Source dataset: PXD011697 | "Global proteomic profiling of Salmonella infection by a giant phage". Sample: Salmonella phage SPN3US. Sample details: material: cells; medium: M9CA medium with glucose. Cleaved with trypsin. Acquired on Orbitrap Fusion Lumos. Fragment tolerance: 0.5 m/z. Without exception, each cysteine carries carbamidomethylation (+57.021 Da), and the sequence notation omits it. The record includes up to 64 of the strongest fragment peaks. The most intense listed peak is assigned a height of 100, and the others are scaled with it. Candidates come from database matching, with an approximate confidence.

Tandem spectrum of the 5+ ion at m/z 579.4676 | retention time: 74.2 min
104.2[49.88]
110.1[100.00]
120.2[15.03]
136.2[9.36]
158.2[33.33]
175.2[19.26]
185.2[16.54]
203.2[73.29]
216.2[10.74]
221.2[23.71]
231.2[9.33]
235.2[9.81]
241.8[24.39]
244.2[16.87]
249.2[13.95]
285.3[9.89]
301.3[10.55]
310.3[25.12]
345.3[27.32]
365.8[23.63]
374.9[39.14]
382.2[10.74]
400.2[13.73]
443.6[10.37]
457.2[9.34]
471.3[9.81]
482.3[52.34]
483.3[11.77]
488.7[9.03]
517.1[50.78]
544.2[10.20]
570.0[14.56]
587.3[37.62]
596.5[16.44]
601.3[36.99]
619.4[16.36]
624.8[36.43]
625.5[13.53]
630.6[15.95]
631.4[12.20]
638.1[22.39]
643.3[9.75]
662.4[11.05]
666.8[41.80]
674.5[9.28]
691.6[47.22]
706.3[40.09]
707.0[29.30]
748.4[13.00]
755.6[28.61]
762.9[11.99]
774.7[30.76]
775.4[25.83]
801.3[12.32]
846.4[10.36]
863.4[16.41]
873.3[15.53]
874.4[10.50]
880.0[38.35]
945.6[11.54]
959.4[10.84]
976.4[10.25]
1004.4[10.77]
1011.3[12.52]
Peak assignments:
175.2	y1+
345.3	y3+
482.3	y4+
241.8	y4++
619.4	y5+
310.3	y5++
748.4	y6+
374.9	y6++
863.4	y7+
596.5	y10++
706.3	y12++
774.7	y13++
517.1	y13+++
880.0	y15++
587.3	y15+++
945.6	y16++
1011.3	y17++
674.5	y17+++
755.6	y19+++
801.3	y20+++
231.2	b2+
873.3	b7+
1004.4	b8+
601.3	y5-H2O+
846.4	y7-NH3+
203.2	a2+
624.8	y11++ or y16-H2O+++
959.4	b16++ or y8-NH3+
976.4	y8+ or a8+
104.2	imm M
110.1	imm H
120.2	imm F
136.2	imm Y
483.3	y4+ 13C
874.4	b7+ 13C
Assignment: MVDFHGWMMPLHYGSQLDEHHAVR
Reliability: 0.99
Theoretical neutral mass: 2892.3047 Da
Precursor mass error: -1.1 ppm
Intensity explained: 65%
Bond coverage: 15 of 23
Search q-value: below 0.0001
Observed mass: 2892.302 Da
Stretches of unproven order: M1-V2, D3-F4, G6-W7, P10-L11, Y13-G14, S15-L17, A22-V23